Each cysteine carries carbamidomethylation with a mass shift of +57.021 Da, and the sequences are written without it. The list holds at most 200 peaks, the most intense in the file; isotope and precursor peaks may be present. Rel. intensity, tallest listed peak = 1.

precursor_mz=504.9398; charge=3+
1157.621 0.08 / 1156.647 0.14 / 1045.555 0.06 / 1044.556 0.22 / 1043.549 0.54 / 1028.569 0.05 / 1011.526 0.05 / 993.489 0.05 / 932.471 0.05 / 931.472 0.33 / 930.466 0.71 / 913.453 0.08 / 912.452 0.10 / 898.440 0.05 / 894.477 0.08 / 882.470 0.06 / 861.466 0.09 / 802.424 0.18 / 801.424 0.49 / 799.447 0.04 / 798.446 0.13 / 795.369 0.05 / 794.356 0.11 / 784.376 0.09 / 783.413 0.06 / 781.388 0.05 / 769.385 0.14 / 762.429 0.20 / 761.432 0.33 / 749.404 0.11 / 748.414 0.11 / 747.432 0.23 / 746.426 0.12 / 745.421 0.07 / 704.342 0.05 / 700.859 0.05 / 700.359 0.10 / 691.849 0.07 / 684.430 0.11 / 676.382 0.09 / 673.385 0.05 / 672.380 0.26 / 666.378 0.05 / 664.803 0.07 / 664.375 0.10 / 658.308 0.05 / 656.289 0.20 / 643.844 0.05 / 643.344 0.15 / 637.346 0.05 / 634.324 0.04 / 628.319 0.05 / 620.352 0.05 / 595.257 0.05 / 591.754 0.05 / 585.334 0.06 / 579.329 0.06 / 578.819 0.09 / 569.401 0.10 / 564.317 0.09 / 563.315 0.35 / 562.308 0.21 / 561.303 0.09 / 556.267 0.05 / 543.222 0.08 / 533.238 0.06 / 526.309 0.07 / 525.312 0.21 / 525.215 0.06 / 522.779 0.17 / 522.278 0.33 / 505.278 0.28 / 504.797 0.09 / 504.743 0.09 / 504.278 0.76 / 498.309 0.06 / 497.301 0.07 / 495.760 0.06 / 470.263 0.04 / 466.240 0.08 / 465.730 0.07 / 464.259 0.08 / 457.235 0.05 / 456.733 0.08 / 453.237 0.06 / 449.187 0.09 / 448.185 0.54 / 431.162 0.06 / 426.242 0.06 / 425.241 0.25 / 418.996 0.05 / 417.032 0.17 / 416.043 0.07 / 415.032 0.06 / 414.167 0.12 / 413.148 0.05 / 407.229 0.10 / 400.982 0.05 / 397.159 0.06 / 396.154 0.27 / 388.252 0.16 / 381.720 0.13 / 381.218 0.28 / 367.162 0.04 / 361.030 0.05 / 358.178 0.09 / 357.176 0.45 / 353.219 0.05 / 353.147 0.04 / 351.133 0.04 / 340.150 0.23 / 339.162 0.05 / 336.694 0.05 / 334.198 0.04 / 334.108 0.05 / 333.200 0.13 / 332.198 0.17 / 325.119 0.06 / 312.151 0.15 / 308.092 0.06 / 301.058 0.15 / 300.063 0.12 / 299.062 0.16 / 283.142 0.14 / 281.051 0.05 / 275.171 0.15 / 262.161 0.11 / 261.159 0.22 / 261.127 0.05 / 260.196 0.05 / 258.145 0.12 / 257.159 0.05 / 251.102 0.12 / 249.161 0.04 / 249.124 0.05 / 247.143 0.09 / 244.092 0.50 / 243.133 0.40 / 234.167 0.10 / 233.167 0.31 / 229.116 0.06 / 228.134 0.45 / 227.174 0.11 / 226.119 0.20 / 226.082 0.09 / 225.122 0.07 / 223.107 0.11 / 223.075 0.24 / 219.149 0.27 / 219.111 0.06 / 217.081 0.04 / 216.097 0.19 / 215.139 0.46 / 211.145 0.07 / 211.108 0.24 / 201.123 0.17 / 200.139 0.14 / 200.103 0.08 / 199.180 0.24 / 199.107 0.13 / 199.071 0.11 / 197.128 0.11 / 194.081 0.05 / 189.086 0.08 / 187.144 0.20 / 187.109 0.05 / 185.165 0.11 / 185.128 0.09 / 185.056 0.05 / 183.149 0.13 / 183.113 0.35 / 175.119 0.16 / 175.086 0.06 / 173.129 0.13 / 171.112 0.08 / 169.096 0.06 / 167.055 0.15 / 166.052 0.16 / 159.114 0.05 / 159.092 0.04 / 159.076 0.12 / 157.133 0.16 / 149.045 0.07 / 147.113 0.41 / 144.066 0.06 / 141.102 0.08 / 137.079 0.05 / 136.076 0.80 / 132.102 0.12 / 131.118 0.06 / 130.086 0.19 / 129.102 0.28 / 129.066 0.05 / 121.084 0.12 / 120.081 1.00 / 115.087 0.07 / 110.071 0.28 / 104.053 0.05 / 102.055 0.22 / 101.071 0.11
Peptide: LNELLEEFHIQK
Posterior probability: 99%
Modified residues: none
Share of listed intensity explained: 33%
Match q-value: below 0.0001
Assigned peaks: 120.081 is imm F, 930.466 is y7, 1043.549 is y8, 801.424 is y6, 357.176 is b3, 228.134 is b2, 147.113 is y1, 522.278 is y8²⁺, 931.472 is y7 M+1, 110.071 is imm H, 129.102 is y1-H2O, 672.380 is y5, 211.108 is b2-NH3, 340.150 is b3-NH3, 102.055 is imm E, 1044.556 is y8 M+1, 525.312 is y4, 130.086 is y1-NH3, 802.424 is y6 M+1, 522.779 is y8²⁺ M+1, 388.252 is y3, 275.171 is y2, 643.344 is y10²⁺, 200.139 is a2, 258.145 is y2-NH3, 121.084 is imm F M+1, 101.071 is imm Q, 700.359 is y11²⁺, 912.452 is y7-H2O, 578.819 is y9²⁺, 358.178 is b3 M+1, 913.453 is y7-H2O M+1, 543.222 is internal EEFH, 456.733 is y7-H2O²⁺, 691.849 is y11-NH3²⁺, 783.413 is y6-H2O, 1045.555 is y8 M+2, 453.237 is b4-NH3, 643.844 is y10²⁺ M+1, 457.235 is y7-H2O²⁺ M+1, 700.859 is y11²⁺ M+1, 673.385 is y5 M+1, 932.471 is y7 M+2, 257.159 is y2-H2O, 336.694 is y5²⁺, 339.162 is b3-H2O, 470.263 is b4

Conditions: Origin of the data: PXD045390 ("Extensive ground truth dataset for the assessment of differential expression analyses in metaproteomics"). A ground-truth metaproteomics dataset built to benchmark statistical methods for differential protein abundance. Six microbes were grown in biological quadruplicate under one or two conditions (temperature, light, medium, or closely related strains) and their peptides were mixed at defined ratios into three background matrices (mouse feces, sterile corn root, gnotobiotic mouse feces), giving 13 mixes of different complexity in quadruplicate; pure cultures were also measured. Digest: trypsin. The fragmentation method was HCD, and the measurements were made on Orbitrap Exploris 480.